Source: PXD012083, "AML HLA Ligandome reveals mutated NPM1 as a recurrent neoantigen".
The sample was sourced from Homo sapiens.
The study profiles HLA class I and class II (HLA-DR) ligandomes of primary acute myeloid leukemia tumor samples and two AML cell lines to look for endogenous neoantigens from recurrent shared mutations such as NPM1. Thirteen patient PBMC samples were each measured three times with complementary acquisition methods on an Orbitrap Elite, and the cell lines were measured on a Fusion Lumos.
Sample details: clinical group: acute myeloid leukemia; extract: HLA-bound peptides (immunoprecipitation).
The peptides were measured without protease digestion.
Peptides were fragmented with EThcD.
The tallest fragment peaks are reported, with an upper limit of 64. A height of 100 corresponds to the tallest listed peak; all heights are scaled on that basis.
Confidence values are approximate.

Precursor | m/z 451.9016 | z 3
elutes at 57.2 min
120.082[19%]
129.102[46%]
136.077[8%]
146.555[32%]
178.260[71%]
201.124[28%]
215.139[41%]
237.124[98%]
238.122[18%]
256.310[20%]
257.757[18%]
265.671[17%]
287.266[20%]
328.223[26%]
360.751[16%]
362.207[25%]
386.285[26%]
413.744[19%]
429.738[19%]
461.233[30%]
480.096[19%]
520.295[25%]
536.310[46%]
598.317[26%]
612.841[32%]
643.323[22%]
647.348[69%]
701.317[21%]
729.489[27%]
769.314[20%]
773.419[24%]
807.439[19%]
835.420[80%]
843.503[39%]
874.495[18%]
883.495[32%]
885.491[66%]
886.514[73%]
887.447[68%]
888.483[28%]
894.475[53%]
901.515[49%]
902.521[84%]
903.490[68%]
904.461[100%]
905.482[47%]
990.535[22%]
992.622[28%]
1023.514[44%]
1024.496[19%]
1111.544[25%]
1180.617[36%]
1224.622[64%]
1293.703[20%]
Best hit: DAKESSTVFELK, high
Modifications: none
Formula: C59H96N14O22
Calculated mass: 1352.6824 Da
Share of listed intensity explained: 24%
Backbone bonds with an ion: 6 of 11
Protein: Elongin-B (ELOB, Q15370)
Position in protein: 17-28
Species: Homo sapiens
Neutral mass: 1352.683 Da
Assigned peaks:
imm. F 120.082
y1-H2O 129.102
c4 461.233
z4 520.295
y4 536.310
b7-H2O 701.317
z7 807.439
c8 835.420
z8 894.475
z9 1023.514
c10 1111.544
c11 1224.622